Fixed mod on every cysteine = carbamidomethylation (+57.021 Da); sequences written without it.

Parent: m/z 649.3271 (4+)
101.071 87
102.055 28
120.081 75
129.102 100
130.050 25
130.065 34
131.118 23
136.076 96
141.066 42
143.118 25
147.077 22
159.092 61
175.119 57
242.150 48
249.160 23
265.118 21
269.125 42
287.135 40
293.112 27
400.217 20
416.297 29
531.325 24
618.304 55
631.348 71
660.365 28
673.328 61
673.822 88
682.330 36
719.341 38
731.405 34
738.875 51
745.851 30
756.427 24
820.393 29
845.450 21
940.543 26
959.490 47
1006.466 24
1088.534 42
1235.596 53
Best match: GTQLYEANQLLQFENNAEDLKR
Probability: 99%
Mods: none
Molecular formula: C112H176N32O39
Precursor mass error: +0.8 ppm
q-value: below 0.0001
Source protein: Spectrin alpha chain, erythrocytic 1 (Spta1, P08032)
Organism: Mus musculus
Precursor neutral mass: 2593.279 Da
Order taken from the database: G1-Q3, Y5-L10, L20-K21
Fragment ions: 175.12 y1+, 416.30 y3+, 531.33 y4+, 660.37 y5+, 731.41 y6+, 845.45 y7+, 959.49 y8+, 1088.53 y9+, 1235.60 y10+, 618.30 y10++, 682.33 y11++, 738.88 y12++, 287.14 b3+, 400.22 b4+, 673.33 y11-H2O++, 673.82 y11-NH3++, 141.07 b2-H2O+, 269.13 b3-H2O+, 242.15 internal QL, 265.12 internal YE-CO, 293.11 internal YE, 101.07 imm. Q, 102.06 imm. E, 120.08 imm. F, 136.08 imm. Y

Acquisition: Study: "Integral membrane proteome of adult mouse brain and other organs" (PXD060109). The analysed material came from Mus musculus. Sample conditions: genotype: wild type; material: heart; extract: integral membrane fraction (carbonate-extracted); time: adult. Digestion: trypsin.